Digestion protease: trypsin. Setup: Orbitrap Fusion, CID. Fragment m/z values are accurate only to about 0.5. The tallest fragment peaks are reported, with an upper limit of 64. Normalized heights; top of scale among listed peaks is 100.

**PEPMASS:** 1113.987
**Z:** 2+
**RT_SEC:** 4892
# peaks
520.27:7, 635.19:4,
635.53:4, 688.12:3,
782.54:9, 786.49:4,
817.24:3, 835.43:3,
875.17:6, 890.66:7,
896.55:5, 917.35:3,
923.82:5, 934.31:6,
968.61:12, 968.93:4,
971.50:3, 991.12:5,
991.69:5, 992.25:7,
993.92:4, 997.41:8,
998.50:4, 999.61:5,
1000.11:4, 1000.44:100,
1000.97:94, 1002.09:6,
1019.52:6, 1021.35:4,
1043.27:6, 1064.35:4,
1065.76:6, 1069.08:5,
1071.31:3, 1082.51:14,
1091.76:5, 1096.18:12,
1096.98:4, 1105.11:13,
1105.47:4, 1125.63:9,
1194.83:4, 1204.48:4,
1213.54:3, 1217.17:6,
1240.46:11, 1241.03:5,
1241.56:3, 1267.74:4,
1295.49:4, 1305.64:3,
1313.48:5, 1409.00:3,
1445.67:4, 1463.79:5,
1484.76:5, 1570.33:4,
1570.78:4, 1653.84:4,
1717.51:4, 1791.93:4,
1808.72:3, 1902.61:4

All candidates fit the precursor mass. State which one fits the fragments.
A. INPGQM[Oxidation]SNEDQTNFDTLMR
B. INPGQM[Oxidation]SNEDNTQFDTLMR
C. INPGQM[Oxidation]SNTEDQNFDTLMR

Answer A: INPGQM[Oxidation]SNEDQTNFDTLMR.

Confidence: very high
Matched peaks: 1000.44 (y17++), 1105.11 (precursor-H2O++), 1240.46 (y10), 1125.63 (y9), 782.54 (y6), 997.41 (y8), 520.27 (y4), 1313.48 (b12-H2O), 896.55 (y7), 1445.67 (b13), 998.50 (y8 M+1), 1570.78 (y13), 635.19 (y5), 1213.54 (b11-NH3), 1808.72 (b16)